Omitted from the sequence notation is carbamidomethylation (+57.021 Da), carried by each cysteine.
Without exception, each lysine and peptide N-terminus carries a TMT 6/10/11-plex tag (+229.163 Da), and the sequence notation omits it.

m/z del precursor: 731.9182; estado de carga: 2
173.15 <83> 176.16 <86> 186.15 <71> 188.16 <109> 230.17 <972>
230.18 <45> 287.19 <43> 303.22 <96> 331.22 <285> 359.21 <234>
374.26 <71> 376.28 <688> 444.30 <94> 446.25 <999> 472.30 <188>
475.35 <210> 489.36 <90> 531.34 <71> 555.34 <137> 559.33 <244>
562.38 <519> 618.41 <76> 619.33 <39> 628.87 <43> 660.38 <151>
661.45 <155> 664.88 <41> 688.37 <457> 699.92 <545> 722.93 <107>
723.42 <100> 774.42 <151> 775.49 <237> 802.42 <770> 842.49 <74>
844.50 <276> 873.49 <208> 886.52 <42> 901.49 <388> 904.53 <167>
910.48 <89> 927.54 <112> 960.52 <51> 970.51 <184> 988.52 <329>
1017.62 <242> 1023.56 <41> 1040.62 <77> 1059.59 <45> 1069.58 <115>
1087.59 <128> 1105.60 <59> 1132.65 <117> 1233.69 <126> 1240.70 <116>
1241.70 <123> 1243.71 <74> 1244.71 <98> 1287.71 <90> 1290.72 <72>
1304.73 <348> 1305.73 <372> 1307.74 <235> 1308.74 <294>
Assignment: ELM(ox)PEEIK
Chance of being right: 99%
Modifications: oxidation on M3
Chemical formula: C59[13C]8H113N11[15N]2O20S
Calculated mass: 1461.8155 Da
Cleavages seen: 6 of 7
Protein match: 2-isopropylmalate synthase (leuA, Q24PE3)
Protein positions: 422-429
Species: Desulfitobacterium hafniense
Observed mass: 1461.822 Da
Residues whose order the peaks leave open: P4-E5
Peak labels: 376.28 (y1+), 489.36 (y2+), 618.41 (y3+), 844.50 (y5+), 359.21 (b1+), 472.30 (b2+), 619.33 (b3+), 927.54 (y6-CH4SO+), 1040.62 (y7-CH4SO+), 1087.59 (y7-NH3+), 555.34 (b3-CH4SO+), 910.48 (b6-CH4SO+), 1023.56 (b7-CH4SO+), 331.22 (a1+), 444.30 (a2+), 699.92 (parent-CH4SO++), 230.17 (tag ion)
Probably mixed in: TDLENVSVK (2+, m/z 731.93): 446.25 (b2+), 475.35 (y2+), 559.33 (b3+), 562.38 (y3+), 661.45 (y4+), 688.37 (b4+), 775.49 (y5+), 802.42 (b5+), 901.49 (b6+), 904.53 (y6+), 988.52 (b7+), 1017.62 (y7+), 1132.65 (y8+)

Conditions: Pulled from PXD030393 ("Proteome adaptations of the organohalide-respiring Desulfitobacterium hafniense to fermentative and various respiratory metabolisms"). Organism of origin: Desulfitobacterium hafniense DCB-2. Digest: trypsin. Fragmentation: HCD; instrument: Orbitrap Fusion Lumos.